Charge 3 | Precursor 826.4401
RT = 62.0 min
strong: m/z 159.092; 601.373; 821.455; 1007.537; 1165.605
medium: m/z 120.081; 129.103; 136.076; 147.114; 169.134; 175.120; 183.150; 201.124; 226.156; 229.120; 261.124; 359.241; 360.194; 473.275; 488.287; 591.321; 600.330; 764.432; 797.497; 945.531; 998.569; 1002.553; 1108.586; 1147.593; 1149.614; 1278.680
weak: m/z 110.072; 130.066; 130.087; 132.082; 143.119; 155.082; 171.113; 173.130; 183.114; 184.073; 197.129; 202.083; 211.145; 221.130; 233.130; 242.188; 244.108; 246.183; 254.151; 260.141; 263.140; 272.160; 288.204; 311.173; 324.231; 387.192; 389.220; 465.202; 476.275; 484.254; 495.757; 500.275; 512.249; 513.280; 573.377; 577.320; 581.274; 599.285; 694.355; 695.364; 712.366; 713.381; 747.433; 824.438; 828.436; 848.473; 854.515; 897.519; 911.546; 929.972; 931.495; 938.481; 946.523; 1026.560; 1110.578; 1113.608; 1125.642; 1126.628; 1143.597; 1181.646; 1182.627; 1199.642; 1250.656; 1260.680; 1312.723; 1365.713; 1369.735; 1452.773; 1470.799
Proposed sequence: KPYVIPVGGSNSLGTWGYIEAIR 0.90
Mods: none; Formula: C115H177N29O32; Calculated mass: 2476.3114 Da; Intensity explained: 71%; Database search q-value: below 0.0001; Neutral mass: 2476.298 Da
Peak assignments:
| m/z | ion |
|---|---|
| 136.08 | Imm-Y |
| 143.12 | internal LG-CO |
| 159.09 | Imm-W |
| 169.13 | internal PV-CO |
| 171.11 | internal LG |
| 173.13 | internal SL-CO |
| 175.12 | y1 |
| 183.11 | internal SL-H2O |
| 183.15 | internal IP-CO |
| 184.07 | internal SN-H2O |
| 197.13 | internal PV |
| 201.12 | internal SL |
| 202.08 | internal SN |
| 211.15 | internal IP |
| 226.16 | b2 |
| 233.13 | internal PY-CO |
| 244.11 | internal WG |
| 254.15 | internal PVG |
| 261.12 | internal PY |
| 263.14 | internal YV |
| 272.16 | internal LGT |
| 288.20 | y2 |
| 311.17 | internal PVGG |
| 359.24 | y3 |
| 360.19 | internal PYV |
| 389.22 | b3 |
| 473.28 | internal PYVI |
| 488.29 | b4 |
| 495.76 | y8-NH3 2+ |
| 512.25 | internal PVGGSN |
| 573.38 | a5 |
| 591.32 | b12-H2O 2+ |
| 600.33 | b12 2+ |
| 601.37 | b5 |
| 764.43 | y6 |
| 797.50 | b7 |
| 821.46 | y7 |
| 854.52 | b8 |
| 911.55 | b9 |
| 929.97 | b18-H2O 2+ |
| 998.57 | b10 |
| 1007.54 | y8 |
| 1108.59 | y9 |
| 1143.60 | b22-NH3 2+ |
| 1147.59 | y10-H2O |
| 1165.61 | y10 |
| 1181.65 | b12-H2O |
| 1182.63 | b12-NH3 |
| 1199.64 | b12 |
| 1260.68 | y11-H2O |
| 1278.68 | y11 |
| 1312.72 | b13 |
| 1365.71 | y12 |
| 1369.74 | b14 |
| 1452.77 | b15-H2O |
| 1470.80 | b15 |
Further peaks fit a co-eluting peptide: VETGVLKPGMLVTFGPTGLTTEVK [z=3] - y1 147.11, b2 229.12, y2 246.18, b4 387.19, y4 476.28, y5 577.32, y8 848.47, y9 945.53, y10 1002.55, b11 1125.64, y11 1149.61

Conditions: Cleaved with trypsin. Fragmentation was carried out by HCD.